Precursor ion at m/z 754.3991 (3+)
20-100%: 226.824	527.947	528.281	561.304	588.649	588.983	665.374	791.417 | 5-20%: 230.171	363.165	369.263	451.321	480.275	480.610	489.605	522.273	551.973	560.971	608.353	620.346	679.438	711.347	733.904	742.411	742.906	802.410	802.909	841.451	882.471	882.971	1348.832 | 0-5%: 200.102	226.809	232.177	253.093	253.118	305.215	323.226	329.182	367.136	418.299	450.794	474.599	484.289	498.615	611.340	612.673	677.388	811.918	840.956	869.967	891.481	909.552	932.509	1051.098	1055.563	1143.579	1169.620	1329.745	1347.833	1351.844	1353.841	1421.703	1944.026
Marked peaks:
253.118,y2 +AY
369.263,b1(2+) +[TMTpro]-K[TMTpro]
450.794,b2(2+) +Y
608.353,b4(2+) +WE
1329.745,b5 +N
665.374,b5(2+)
733.904,b6(2+) +H
791.417,b7(2+) +D
840.956,b8(2+) +V
891.481,b9(2+) +T
363.165,y3-H2O
882.471,b9-H2O(2+)
882.971,b9-NH3(2+)
305.215,whole tag
841.451,b8(2+) iso1
ID: [TMTpro]-K[TMTpro]YWENHDVTVQAY
Estimated confidence: 0.99
PTMs: a TMTpro tag on the N-terminus and a TMTpro tag on K1
Error: -0.8 ppm
Bonds covered: 9 of 12
From protein: DNA binding HTH domain-containing protein (Bd1238, Q6MNL0)
Position in protein: 21-33

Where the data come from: The enzyme used for digestion was trypsin. Instrument: Orbitrap Fusion Lumos.